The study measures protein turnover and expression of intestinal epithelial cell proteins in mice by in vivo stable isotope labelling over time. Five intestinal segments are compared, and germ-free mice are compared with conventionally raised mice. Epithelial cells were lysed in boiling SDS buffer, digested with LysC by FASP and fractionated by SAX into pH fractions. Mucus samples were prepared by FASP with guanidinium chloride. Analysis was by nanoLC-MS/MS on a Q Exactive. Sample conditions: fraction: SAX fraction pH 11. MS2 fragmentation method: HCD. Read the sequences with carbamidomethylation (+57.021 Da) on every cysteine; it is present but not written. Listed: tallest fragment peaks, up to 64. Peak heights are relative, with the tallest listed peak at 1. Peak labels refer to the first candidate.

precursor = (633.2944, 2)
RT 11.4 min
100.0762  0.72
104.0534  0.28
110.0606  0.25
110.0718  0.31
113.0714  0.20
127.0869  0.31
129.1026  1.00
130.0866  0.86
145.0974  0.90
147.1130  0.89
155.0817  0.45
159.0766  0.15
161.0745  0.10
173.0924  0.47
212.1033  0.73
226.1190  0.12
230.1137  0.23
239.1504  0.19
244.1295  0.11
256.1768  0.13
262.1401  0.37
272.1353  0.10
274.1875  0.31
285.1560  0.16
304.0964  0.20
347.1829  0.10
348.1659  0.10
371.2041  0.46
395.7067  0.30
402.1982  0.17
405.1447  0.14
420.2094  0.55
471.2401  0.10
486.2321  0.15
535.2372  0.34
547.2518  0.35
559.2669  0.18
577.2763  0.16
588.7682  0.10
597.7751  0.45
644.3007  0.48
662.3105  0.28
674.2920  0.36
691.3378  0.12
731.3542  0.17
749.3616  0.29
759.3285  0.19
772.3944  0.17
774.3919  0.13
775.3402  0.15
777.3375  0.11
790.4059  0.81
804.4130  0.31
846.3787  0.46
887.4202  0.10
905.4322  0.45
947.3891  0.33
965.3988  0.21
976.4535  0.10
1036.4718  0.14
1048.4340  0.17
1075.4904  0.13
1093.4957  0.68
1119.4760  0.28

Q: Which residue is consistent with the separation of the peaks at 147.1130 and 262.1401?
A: Difference 115.0271, in line with aspartate (D) (residue mass 115.0269).

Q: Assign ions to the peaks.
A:
| m/z | ion |
|---|---|
| 147.1130 | y1 +K |
| 262.1401 | y2 +D |
| 420.2094 | y4 +GT |
| 535.2372 | y5 +N(+0.98) |
| 691.3378 | y6 +R |
| 790.4059 | y7 +V |
| 395.7067 | y7^2 |
| 905.4322 | y8 +D |
| 1036.4718 | y9 +M |
| 1093.4957 | y10 +G |
| 547.2518 | y10^2 |
| 597.7751 | y11^2 +T |
| 173.0924 | b2 +AT |
| 230.1137 | b3 +G |
| 731.3542 | b7 |
| 846.3787 | b8 +N(+0.98) |
| 1119.4760 | b11 +GTD |
| 129.1026 | y1-H2O |
| 130.0866 | y1-NH3 |
| 244.1295 | y2-H2O |
| 402.1982 | y4-H2O |
| 772.3944 | y7-H2O |
| 887.4202 | y8-H2O |
| 1075.4904 | y10-H2O |
| 588.7682 | y11-H2O^2 |
| 155.0817 | b2-H2O |
| 212.1033 | b3-H2O |
| 145.0974 | a2 |
| 159.0766 | int(TG) |
| 256.1768 | int(VR) |
| 272.1353 | int(RN(+0.98)) |
| 304.0964 | int(GMD) |
| 371.2041 | int(DVR) |
| 405.1447 | int(TGMD) |
| 486.2321 | int(DVRN(+0.98)) |
| 104.0534 | immonium M |

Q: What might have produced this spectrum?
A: ATGMDVRN(+0.98)GTDK
How sure: 99%

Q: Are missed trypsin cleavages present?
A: 1 altogether: after R7.

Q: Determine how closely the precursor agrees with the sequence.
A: The error is +2.0 ppm, given a calculated m/z of 633.2932.

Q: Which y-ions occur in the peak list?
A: y1, y2, y4, y5, y6, y7, y8, y9, y10 and y11.

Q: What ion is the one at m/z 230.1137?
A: mz=230.1137; ion=b3; description=the first 3 residues (ATG), charge 1+